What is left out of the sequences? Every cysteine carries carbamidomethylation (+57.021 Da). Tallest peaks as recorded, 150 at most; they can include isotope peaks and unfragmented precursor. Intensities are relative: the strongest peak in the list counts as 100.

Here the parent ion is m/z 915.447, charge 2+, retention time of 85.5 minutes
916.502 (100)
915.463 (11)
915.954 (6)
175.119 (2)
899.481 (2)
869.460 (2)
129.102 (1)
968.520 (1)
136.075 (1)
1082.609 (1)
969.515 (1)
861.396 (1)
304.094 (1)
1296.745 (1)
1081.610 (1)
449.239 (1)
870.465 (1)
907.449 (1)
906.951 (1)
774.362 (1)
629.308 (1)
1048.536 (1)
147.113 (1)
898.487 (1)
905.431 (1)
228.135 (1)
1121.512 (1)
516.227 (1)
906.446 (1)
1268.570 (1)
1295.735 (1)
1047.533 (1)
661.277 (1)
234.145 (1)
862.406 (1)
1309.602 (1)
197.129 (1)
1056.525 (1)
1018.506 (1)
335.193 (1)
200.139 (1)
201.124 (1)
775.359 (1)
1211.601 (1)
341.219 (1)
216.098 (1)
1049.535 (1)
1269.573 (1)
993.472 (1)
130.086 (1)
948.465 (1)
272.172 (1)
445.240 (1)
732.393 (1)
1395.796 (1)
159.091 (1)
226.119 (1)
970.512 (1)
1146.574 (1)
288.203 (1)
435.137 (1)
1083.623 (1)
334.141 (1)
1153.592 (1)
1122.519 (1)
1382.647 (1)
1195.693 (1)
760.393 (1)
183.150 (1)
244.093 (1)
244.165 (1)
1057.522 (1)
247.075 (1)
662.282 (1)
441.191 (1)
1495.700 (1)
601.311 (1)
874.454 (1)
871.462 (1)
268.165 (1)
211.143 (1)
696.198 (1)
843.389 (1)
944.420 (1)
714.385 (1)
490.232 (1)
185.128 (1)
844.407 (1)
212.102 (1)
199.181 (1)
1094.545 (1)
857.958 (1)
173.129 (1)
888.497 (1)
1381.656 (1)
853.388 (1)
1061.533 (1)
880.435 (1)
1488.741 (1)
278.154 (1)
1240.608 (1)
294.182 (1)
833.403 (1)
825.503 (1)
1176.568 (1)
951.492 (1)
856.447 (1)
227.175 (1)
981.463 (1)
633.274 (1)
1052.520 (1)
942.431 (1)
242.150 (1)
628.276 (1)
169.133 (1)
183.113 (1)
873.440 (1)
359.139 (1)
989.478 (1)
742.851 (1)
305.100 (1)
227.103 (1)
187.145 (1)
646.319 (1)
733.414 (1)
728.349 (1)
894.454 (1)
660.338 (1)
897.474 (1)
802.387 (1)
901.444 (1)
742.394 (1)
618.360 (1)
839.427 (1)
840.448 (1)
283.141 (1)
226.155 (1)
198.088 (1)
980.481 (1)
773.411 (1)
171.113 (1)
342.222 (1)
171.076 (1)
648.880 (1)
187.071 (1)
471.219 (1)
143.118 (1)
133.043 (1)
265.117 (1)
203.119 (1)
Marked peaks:
147.113 y1 +K
234.145 y2 +S
335.193 y3 +T
449.239 y4 +N
1056.525 y9
773.411 y13^2
441.191 b3 +FD(na)R
661.277 b5 +GY
774.362 b6 +I
861.396 b7 +S
1121.512 b9 +PY
1268.570 b10 +F
1381.656 b11 +I
1495.700 b12 +N
129.102 y1-H2O
130.086 y1-NH3
951.492 y8-H2O
843.389 b7-H2O
471.219 b8-NH3^2
833.403 b14-H2O^2
633.274 a5
906.446 precursor-H2O^2
906.951 precursor-NH3^2
136.075 imm Y
662.282 b5 isotope
775.359 b6 isotope
862.406 b7 isotope
907.449 precursor-NH3^2 isotope
1057.522 y9 isotope
1122.519 b9 isotope
1269.573 b10 isotope
Leading candidate: FDRGYISPYFINTSK + a sodium ion in place of a proton (+21.982 Da) (site open)
ID confidence: 90%
Species: Mus musculus

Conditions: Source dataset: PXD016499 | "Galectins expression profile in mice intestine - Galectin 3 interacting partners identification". The sample material stems from Mus musculus. Sample details: strain: C57BL/6; material: jejunum enterocytes. Digestion enzyme: trypsin. The peptide ions were fragmented by HCD.